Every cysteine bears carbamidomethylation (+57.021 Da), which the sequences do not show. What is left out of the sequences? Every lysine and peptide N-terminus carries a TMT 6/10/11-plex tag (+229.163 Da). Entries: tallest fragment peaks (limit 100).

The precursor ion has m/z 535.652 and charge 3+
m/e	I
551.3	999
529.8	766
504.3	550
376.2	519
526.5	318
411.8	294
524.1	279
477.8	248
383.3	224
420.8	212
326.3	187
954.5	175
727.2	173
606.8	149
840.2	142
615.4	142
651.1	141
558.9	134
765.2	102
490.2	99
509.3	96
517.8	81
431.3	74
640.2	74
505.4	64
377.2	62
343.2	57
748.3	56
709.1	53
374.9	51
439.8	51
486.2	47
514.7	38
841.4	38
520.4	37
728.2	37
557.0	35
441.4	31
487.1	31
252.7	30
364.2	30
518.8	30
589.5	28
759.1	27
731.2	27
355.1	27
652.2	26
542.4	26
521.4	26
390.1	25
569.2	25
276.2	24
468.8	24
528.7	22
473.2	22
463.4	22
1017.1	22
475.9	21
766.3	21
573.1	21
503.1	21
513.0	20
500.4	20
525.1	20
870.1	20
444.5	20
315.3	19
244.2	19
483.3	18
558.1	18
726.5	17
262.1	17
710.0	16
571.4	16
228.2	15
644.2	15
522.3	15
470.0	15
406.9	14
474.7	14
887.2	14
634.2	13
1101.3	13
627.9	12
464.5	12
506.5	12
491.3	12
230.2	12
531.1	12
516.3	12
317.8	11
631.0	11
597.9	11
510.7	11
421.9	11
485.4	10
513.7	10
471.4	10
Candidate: IPEASLNFQK (very high)
Elemental formula: C68[13C]8H123N15[15N]2O20 | Calculated monoisotopic mass: 1603.9339 Da | Share of listed intensity explained: 71% | Protein: Centrosomal protein of 170 kDa protein B (Cep170b, Q80U49) | Observed mass: 1603.934 Da | Order not shown by the fragments: P2-E3
Marked peaks:
* 551.3 = b8++
* 529.8 = prec-H2O+++
* 504.3 = y2
* 376.2 = y1
* 411.8 = b6-H2O++
* 477.8 = b7++
* 383.3 = y4++
* 420.8 = b6++
* 326.3 = y3++
* 954.5 = b7
* 727.2 = b5
* 606.8 = b9-NH3++ or b9-H2O++
* 840.2 = b6
* 615.4 = b9++
* 651.1 = y3
* 765.2 = y4
* 640.2 = b4
* 505.4 = y2 M+1
* 377.2 = y1 M+1
* 343.2 = b1
* 748.3 = y4-NH3
* 439.8 = y5++
* 486.2 = y2-H2O
* 841.4 = b6 M+1
* 728.2 = b5 M+1
* 364.2 = b5++
* 652.2 = y3 M+1
* 569.2 = b3
* 766.3 = y4 M+1

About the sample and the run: The sample material stems from Mus musculus. Cleaved with trypsin. Ions fragmented via CID. Fragment masses are of low resolution, good to about 0.5 m/z.